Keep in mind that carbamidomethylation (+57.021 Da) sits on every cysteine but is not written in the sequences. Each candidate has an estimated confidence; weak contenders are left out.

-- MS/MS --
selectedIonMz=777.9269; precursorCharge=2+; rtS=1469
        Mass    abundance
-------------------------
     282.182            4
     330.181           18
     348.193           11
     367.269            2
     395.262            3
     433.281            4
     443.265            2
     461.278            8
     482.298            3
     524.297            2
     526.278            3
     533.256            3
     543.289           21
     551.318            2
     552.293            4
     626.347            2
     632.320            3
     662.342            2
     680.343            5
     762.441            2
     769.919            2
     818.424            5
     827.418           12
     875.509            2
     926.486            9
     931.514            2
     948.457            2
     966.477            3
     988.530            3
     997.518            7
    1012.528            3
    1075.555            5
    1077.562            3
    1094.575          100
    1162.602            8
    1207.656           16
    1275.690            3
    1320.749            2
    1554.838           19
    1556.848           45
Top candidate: FSILPAVFHPGNQK, 0.99
Modified residues: none; Explained intensity: 70%; Backbone bonds with an ion: 8 of 13; Neutral mass: 1553.839 Da; Order not shown by the fragments: F1-S2, P10-K14
Fragment matches:
1094.575,y10
543.289,y5
1554.838,prec
330.181,b3-18
1207.656,y11
827.418,y7
348.193,b3
926.486,y8
461.278,b4
997.518,y9
680.343,y6
433.281,a4
282.182,int. LPA
552.293,int. PAVFH
632.320,b12-17^2+
1077.562,y10-17
1320.749,y12
875.509,b8
443.265,b4-18

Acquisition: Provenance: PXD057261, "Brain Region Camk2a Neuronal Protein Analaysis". Derived from Mus musculus. Conditions of this sample: extract: BONCAT-labelled protein enrichment (DBCO beads). The proteins were cleaved with trypsin. Mass spectrometer: timsTOF Pro.